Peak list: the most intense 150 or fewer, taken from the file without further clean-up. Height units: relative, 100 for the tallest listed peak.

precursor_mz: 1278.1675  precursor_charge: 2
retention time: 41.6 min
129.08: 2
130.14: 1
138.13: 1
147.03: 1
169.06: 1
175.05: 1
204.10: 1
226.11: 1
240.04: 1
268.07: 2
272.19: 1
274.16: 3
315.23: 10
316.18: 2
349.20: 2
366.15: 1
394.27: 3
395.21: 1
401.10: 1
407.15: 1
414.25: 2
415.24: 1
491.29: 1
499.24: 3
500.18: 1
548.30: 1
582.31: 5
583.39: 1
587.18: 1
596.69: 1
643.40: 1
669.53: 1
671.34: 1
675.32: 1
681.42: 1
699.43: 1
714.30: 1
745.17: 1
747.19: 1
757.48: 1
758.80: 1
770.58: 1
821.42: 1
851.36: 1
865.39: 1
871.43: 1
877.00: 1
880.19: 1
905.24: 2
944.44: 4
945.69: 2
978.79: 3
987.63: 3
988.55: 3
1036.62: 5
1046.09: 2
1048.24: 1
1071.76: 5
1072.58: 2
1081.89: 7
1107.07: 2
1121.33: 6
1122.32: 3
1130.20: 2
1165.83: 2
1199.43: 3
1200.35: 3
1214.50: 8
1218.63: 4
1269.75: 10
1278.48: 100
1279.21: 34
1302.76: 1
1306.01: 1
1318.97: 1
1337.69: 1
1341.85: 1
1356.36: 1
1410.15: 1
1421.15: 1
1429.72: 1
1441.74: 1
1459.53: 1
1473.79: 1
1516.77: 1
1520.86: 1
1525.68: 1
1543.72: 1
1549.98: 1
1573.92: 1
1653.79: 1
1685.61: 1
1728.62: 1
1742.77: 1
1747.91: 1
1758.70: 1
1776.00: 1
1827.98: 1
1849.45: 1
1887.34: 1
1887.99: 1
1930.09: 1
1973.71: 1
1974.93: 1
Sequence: KPPAPPSPVQSQSPSTNWSPAVPAK
Estimated probability: 85%
Alternative assignments: PKPAPPSPVQSQSPSTNWSPAVPAK - 10%
Two adjacent residues could be the other way round.
Theoretical neutral mass: 2554.3180 Da
Mass error: +1.0 ppm
Cleavages seen: 11 of 24
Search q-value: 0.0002
Taxon: Mus musculus
Fragment annotation (first sequence): 129.08 y1-H2O, 147.03 y1, 226.11 b2, 315.23 y3, 366.15 a4, 394.27 b4, 395.21 b4 M+1, 414.25 y4, 491.29 b5, 582.31 y6, 583.39 y6 M+1, 669.53 y7, 671.34 y13²⁺, 675.32 b7, 871.43 b9, 944.44 b18²⁺, 987.63 b19²⁺, 1071.76 b21²⁺, 1081.89 y21²⁺, 1121.33 b22²⁺, 1165.83 y23²⁺, 1341.85 y13

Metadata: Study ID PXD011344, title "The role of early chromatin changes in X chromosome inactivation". The sample was sourced from Mus musculus. Peptides were produced with trypsin as the protease. Instrument = Orbitrap Fusion; fragmentation = HCD. Fragment masses are of low resolution, good to about 0.5 m/z.